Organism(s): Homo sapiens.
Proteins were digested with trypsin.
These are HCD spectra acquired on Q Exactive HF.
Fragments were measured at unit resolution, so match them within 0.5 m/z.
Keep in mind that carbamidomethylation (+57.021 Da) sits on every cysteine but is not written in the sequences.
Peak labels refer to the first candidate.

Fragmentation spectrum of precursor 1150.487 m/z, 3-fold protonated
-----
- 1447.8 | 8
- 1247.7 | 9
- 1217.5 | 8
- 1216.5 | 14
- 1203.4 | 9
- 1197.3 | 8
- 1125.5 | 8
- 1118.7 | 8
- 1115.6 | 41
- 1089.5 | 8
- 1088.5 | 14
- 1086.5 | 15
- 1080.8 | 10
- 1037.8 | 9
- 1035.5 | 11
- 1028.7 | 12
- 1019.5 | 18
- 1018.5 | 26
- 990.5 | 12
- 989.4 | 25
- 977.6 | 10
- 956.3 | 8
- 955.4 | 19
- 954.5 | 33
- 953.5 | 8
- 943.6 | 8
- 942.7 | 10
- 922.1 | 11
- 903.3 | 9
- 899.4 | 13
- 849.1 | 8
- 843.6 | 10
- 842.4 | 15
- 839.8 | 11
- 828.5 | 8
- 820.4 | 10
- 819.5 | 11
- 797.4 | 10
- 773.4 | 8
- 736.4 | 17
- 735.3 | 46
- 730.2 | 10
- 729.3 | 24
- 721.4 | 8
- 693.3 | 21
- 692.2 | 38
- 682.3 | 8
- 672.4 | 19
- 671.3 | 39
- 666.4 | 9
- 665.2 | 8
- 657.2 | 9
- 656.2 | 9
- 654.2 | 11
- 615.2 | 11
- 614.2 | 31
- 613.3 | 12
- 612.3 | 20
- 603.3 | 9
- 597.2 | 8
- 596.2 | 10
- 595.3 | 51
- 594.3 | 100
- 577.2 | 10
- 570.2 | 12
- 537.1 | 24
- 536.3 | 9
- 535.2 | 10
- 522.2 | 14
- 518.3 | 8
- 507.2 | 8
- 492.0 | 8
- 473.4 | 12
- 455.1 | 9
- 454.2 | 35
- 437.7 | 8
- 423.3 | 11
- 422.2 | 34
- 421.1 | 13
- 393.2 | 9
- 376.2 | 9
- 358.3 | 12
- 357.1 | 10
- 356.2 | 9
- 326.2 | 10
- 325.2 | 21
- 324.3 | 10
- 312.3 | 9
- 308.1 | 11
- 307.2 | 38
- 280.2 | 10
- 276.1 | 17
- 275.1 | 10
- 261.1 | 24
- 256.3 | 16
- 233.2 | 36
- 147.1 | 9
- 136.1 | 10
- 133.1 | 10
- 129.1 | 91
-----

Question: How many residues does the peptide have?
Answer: The peptide is 27 residues long.

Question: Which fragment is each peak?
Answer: 147.1: y1 +K, 307.2: y2 +C, 454.2: y3 +F, 614.2: y4 +C, 729.3: y5 +D, 842.4: y6 +L, 989.4: y7 +F, 1088.5: y8 +V, 1216.5: y9 +K, 666.4: y10²⁺ +D, 1125.5: y18²⁺, 276.1: b2 +FK, 682.3: b10²⁺, 129.1: y1-H2O, 356.2: b3-NH3, 518.3: b4-H2O, 136.1: Imm-Y, 455.1: y3 isotope, 615.2: y4 isotope, 730.2: y5 isotope, 843.6: y6 isotope, 990.5: y7 isotope, 1089.5: y8 isotope, 1217.5: y9 isotope

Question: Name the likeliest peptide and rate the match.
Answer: FKPYCNFDKYDEDHSGDDKVFLDCFCK
Match confidence: firm

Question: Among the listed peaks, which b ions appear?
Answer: b2 and b10.

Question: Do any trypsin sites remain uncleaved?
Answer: Yes; the enzyme missed 2, after K9 and K19.

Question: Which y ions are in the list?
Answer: y1, y2, y3, y4, y5, y6, y7, y8, y9, y10 and y18.

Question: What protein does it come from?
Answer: E3 ubiquitin-protein ligase UBR4 (UBR4, Q5T4S7), residues 4638 to 4664.